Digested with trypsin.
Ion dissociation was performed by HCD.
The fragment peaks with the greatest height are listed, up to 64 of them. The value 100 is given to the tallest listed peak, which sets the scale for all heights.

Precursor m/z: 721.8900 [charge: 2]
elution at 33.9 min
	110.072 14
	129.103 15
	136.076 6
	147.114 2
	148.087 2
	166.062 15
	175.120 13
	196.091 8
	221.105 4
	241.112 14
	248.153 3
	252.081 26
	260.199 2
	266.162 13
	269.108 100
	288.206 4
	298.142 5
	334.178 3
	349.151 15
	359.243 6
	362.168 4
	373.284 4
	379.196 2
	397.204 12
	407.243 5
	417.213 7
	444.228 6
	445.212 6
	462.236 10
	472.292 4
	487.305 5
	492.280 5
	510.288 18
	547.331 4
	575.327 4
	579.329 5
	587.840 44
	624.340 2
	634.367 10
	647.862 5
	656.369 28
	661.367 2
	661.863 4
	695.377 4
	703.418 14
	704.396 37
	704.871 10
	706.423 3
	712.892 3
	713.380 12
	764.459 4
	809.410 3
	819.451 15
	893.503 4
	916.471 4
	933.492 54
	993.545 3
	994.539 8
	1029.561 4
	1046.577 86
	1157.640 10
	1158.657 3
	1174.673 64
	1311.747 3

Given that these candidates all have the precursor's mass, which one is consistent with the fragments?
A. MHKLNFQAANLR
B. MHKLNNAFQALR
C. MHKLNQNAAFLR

Answer: B
Matching b and y ions: 13 for A, 15 for B and 13 for C.

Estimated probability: 99%
Marked peaks:
175.120 y1
288.206 y2
359.243 y3
487.305 y4
634.367 y5
819.451 y7
933.492 y8
1046.577 y9
1174.673 y10
587.840 y10^2
656.369 y11^2
269.108 b2
397.204 b3
510.288 b4
809.410 b7
916.471 y8-17
1029.561 y9-17
1157.640 y10-17
579.329 y10-17^2
647.862 y11-17^2
379.196 b3-18
492.280 b4-18
241.112 a2
712.892 prec-18^2
713.380 prec-17^2
266.162 internal HK
110.072 imm(H)